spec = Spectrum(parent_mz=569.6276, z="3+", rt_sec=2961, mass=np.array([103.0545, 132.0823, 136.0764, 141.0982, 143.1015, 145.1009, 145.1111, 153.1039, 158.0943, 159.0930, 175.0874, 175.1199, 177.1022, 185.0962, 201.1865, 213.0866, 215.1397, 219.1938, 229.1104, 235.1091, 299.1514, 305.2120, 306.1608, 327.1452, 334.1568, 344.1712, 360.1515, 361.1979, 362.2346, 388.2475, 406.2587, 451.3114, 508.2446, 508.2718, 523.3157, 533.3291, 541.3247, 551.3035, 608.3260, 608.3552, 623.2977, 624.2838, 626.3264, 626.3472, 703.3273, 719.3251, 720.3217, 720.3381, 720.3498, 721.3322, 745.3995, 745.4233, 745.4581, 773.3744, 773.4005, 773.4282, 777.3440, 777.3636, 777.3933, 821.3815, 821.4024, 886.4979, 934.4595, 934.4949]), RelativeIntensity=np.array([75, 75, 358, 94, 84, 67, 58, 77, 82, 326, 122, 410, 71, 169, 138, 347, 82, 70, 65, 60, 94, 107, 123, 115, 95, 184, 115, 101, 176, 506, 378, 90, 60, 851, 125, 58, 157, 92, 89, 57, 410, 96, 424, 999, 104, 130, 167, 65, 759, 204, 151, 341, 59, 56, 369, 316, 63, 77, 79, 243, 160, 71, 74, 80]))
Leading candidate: (itraq8)-TYGFLTPDFWR (0.99)
Calculated monoisotopic mass: 1705.8771 Da
Cleavages seen: 9 of 10
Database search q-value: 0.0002
Precursor neutral mass: 1705.861 Da
Stretches of unproven order: Y2-G3
Identified fragments: 626.35 (b3), 508.27 (y3), 720.35 (y5), 175.12 (y1), 623.30 (y4), 406.26 (b1), 773.40 (b4), 136.08 (imm Y), 213.09 (internal PD), 745.42 (a4), 159.09 (imm W), 344.17 (y2-17), 821.40 (y6), 541.32 (a2), 306.16 (internal FW-28), 305.21 (intact tag), 703.33 (y5-17), 361.20 (y2), 334.16 (internal FW), 551.30 (b2-18), 608.33 (b3-18), 215.14 (internal LT), 158.09 (y1-17), 934.49 (y7), 886.50 (b5)

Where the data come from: The sample under study is from Arachis hypogaea. Sample details: run type: fraction series; material: shell; extract: high-pH reversed-phase peptide fraction; itraq channels: mixed treatment conditions. Proteolysis was carried out with trypsin. MS used: TripleTOF 5600.